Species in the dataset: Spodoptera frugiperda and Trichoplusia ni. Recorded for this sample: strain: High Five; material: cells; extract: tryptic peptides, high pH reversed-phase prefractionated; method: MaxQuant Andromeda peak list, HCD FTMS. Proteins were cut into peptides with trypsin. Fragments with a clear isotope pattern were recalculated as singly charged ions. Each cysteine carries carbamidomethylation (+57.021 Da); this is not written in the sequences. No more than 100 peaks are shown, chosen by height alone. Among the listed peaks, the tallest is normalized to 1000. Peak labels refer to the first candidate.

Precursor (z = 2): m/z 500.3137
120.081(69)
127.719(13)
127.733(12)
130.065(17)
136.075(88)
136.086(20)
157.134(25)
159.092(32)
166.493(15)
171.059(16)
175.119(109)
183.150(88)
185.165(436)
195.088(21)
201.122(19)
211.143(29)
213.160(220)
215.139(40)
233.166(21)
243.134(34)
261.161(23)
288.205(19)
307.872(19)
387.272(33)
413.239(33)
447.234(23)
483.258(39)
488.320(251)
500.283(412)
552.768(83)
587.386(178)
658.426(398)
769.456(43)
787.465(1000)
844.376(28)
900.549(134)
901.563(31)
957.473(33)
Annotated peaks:
y1 +R 175.119
y2 +L 288.205
y3 +V 387.272
y4 +T 488.320
y5 +V 587.386
y6 +A 658.426
y7 +E 787.465
y8 +L 900.549
b2 +VL 213.160
b4 +EA 413.239
y7-H2O 769.456
a2 185.165
int VT 201.122
int LE-CO 215.139
int LE 243.134
Ranking:
1. VLEAVTVLR 99%
Mods: none; Calculated monoisotopic mass: 998.6124 Da; Matched intensity: 72%; Bonds covered: 8 of 8; Observed mass: 998.613 Da